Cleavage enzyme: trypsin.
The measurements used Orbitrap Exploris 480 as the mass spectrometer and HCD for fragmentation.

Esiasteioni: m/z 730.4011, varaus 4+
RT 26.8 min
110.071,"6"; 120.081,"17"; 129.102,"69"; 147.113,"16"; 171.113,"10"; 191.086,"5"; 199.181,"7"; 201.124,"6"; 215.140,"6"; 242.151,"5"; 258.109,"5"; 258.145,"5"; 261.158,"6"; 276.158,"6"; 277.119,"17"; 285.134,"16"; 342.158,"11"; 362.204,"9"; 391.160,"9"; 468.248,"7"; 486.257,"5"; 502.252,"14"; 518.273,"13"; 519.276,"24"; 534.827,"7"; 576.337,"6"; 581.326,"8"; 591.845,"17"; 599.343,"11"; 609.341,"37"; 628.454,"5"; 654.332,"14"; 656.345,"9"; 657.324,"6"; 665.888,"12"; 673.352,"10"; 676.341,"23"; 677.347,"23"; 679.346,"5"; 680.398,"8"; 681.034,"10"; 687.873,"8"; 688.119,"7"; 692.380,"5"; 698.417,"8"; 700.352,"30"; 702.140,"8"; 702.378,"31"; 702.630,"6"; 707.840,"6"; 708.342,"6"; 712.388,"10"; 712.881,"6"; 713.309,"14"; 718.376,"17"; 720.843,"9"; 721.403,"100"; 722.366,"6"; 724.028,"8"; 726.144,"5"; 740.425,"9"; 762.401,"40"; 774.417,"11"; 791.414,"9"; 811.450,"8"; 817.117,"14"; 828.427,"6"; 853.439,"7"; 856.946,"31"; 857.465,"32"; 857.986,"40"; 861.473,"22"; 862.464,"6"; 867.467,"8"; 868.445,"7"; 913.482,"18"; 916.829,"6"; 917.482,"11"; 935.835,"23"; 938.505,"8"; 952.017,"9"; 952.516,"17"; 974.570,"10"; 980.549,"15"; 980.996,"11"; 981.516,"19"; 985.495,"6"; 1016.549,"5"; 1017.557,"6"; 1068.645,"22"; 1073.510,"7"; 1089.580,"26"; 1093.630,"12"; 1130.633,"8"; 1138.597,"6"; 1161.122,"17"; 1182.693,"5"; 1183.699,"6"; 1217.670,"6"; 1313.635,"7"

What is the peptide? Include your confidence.
IGAEVKPGDILIGKITPKGESDPTPEEK, almost certain, 99%

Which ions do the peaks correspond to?
y1-H2O at 129.102, y1 at 147.113, b2 at 171.113, b3 at 242.151, int GAE at 258.109, y2-H2O at 258.145, y2 at 276.158, y4 at 502.252, b6-NH3 at 581.326, y12²⁺ at 657.324, y26⁴⁺ at 687.873, y26⁴⁺ 13C at 688.119, y6 at 700.352, y13²⁺ at 707.840, y13²⁺ 13C at 708.342, prec-NH3⁴⁺ at 726.144, b22³⁺ at 740.425, y22³⁺ at 774.417, y23³⁺ at 817.117, y15²⁺ at 828.427, y16²⁺ at 856.946, b9 at 867.467, y17²⁺ at 913.482, y26³⁺ at 916.829, y27³⁺ at 935.835, b10 at 980.549, y19-H2O²⁺ at 1017.557, b11 at 1093.630, y22²⁺ at 1161.122, y12 at 1313.635